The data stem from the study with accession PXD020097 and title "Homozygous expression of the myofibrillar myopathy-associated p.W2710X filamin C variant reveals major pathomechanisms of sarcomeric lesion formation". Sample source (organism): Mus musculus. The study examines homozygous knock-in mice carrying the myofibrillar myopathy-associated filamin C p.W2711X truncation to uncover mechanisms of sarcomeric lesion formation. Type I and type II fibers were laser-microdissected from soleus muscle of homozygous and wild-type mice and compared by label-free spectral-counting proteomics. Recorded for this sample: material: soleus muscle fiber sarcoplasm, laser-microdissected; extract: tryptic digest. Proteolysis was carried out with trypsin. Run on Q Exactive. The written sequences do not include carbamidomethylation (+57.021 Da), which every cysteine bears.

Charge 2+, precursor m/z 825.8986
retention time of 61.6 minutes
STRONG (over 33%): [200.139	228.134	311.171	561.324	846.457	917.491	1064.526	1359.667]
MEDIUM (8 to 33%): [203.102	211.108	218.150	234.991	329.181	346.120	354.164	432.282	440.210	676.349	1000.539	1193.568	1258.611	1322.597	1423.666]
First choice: NLTEEM[Oxidation]AGLDETIAK
Est. probability: 0.99
Lower-ranked matches: nothing close
Chemical formula: C68H115N17O28S
Calculated mass: 1649.7818 Da
Intensity explained: 89%
Cleavages seen: 10 of 14
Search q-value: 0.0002
Precursor neutral mass: 1649.783 Da
Ions assigned: a2+ (200.139), b2-NH3+ (211.108), y2+ (218.150), b2+ (228.134), b3-H2O+ (311.171), b3+ (329.181), y4+ (432.282), b4-H2O+ (440.210), y5+ (561.324), y6+ (676.349), y8+ (846.457), y9+ (917.491), y10+ (1064.526), y11+ (1193.568), y12-CH4SO+ (1258.611), y13-CH4SO+ (1359.667), y13+ (1423.666)